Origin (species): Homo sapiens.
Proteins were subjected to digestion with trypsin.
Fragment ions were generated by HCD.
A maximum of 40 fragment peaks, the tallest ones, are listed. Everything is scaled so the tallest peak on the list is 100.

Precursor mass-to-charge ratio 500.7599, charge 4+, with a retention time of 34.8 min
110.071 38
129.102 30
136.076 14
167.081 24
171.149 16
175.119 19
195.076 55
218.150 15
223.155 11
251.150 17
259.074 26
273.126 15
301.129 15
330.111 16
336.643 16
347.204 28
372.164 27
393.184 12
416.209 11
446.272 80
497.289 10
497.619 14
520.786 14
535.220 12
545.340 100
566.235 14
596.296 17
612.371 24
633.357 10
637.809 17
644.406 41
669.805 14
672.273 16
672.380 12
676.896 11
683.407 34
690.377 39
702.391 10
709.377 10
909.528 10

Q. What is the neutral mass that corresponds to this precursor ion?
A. 1999.010 Da, obtained as 4 × (m/z − 1.00728).

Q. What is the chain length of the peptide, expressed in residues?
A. Residues: 18.

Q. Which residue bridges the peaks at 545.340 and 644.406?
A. That is a gap of 99.066, so it matches valine (V) (residue mass 99.068).

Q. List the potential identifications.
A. EM(+15.99)AYHLAKMGAHVVVTAR
P(correct): 99%
Alternative assignments: none found

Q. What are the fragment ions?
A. 110.07 = imm(H), 136.08 = imm(Y), 175.12 = y_1, 223.16 = internal HL-28, 251.15 = internal HL, 259.07 = b_2-18, 301.13 = internal YH, 330.11 = b_3-18, 347.20 = y_3, 372.16 = b_6-18^2, 446.27 = y_4, 497.29 = y_14^3, 497.62 = y_14^3 isotope, 520.79 = y_10^2, 545.34 = y_5, 644.41 = y_6, 669.81 = b_12-18^2, 676.90 = y_13^2, 909.53 = y_9

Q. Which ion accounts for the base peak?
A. The peak at m/z 545.340 is assigned to y_5, which represents the last 5 residues (VVTAR), charge 1+.

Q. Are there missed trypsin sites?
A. The sequence shows 1: after K8.

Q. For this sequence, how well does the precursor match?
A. The calculated m/z comes out at 500.7606, for an error of -1.3 ppm.

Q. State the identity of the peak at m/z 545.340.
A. At m/z 545.340 the ion is y_5, which denotes the last 5 residues (VVTAR), charge 1+.